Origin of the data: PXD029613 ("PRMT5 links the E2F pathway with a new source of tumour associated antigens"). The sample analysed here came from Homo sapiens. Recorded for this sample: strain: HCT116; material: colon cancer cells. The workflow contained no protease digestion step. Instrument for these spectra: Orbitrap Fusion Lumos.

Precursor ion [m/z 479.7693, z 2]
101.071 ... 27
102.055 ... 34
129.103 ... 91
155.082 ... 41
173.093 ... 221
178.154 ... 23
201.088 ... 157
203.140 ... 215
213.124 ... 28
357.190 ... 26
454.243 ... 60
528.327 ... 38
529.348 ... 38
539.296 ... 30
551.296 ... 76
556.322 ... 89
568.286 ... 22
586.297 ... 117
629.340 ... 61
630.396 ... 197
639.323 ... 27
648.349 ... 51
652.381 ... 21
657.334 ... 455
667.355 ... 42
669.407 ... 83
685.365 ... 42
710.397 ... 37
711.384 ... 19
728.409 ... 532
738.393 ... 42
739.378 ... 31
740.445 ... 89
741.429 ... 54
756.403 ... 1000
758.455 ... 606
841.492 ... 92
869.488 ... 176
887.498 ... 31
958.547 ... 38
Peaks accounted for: y2 203.140, y5 529.348, y6 630.396, y7 758.455, y8 887.498, b2 201.088, b5 586.297, b6 657.334, b7 756.403, b8 869.488, y7-H2O 740.445, y7-NH3 741.429, b5-H2O 568.286, b6-H2O 639.323, b7-H2O 738.393, b7-NH3 739.378, a2 173.093, a6 629.340, a7 728.409, a8 841.492, imm(Q) 101.071, imm(E) 102.055
Suggested sequence: AEQTRAVLA, probability 99%
Molecular formula: C40H71N13O14 | Calculated monoisotopic mass: 957.5243 Da | Bond coverage: 8 of 8 | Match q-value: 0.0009 | From protein: 5'-nucleotidase domain-containing protein 3 (NT5DC3, Q86UY8) | Observed mass: 957.524 Da